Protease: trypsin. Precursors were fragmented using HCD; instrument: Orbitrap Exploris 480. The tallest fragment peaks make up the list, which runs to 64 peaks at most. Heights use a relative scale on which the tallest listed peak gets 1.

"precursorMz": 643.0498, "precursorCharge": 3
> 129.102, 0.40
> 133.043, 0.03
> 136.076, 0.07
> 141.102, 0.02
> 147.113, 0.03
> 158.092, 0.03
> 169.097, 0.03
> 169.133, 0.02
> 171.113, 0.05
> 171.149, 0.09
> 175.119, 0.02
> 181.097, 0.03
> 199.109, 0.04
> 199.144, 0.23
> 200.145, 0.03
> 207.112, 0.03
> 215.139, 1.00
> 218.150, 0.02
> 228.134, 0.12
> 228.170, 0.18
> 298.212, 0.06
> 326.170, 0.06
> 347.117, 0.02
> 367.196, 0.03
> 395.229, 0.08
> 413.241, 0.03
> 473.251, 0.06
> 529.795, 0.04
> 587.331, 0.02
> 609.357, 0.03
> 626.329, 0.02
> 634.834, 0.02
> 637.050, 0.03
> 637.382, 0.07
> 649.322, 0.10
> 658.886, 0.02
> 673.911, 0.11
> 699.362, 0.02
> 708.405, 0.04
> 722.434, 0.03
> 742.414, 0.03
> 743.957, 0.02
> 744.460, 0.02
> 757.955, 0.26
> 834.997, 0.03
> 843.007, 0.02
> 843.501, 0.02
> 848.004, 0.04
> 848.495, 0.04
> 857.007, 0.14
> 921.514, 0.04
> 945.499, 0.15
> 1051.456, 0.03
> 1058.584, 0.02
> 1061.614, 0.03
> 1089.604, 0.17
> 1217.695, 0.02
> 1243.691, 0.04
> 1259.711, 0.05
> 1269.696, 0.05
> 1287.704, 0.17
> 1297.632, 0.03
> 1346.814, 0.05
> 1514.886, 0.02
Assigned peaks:
m/z 141.102: internal-PA-CO
m/z 169.097: internal-PA
m/z 171.113: internal-PT-CO
m/z 171.149: a2
m/z 181.097: internal-PT-H2O
m/z 199.109: internal-PT
m/z 199.144: b2
m/z 200.145: b2 isotope
m/z 215.139: y2
m/z 228.170: internal-VK
m/z 298.212: b3
m/z 367.196: internal-TPAP
m/z 395.229: y4-H2O
m/z 413.241: y4
m/z 637.050: p-H2O^3+
m/z 637.382: p-H2O^3+ isotope
m/z 673.911: b13^2+
m/z 722.434: b14^2+
m/z 742.414: y15-H2O^2+
m/z 757.955: b15^2+
m/z 848.004: b17-H2O^2+
m/z 848.495: b17-NH3^2+
m/z 857.007: b17^2+
m/z 1287.704: y13-H2O
m/z 1346.814: b13
Proposed peptide: VVVKPVTRPTTPAPAPTPV (good)
Modified residues: none
Chemical formula: C89H151N23O24
Explained intensity: 59%
Bond coverage: 6 of 18
Measured neutral mass: 1926.128 Da
Cleavage: one end was not made by the enzyme
Stretches of unproven order: K4-A13, P16-T17, P18-V19